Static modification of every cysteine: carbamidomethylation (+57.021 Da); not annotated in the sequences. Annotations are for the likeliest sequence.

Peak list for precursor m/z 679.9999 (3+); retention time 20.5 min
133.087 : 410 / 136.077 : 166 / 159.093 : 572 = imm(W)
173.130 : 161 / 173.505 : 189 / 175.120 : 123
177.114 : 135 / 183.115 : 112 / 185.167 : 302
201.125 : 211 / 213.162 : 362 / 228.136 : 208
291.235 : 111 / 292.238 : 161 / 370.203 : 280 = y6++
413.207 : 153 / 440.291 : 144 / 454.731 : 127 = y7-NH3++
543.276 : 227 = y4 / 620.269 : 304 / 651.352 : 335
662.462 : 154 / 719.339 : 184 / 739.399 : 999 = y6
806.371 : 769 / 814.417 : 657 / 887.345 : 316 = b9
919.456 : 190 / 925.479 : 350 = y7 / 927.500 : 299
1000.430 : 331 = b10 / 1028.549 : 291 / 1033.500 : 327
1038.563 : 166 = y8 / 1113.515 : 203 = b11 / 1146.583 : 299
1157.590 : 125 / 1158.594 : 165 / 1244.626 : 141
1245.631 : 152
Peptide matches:
* PGDDSTQEGILWPVHCVK: very likely
Formula: C89H136N24O29S
Calculated mass: 2036.9626 Da
Precursor mass error: +7.5 ppm
Intensity explained: 33%
Backbone bonds with an ion: 5 of 17
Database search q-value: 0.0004
Protein: Nicotinamidase (PNC1, P53184)
Position in protein: 80-97
Neutral mass: 2036.978 Da
Order not fixed by the main ion series: P1-G9, P13-V14, H15-K18

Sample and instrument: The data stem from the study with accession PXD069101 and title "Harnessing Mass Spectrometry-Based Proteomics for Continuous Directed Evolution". The sample was sourced from Saccharomyces cerevisiae. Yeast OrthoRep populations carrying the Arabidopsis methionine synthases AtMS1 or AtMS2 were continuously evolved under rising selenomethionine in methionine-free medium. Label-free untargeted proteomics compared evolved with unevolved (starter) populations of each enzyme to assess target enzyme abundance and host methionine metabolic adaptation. Conditions of this sample: method: nano C18 LC, Orbitrap Fusion DDA, label-free. The protease here was trypsin. The peptide ions were fragmented by HCD.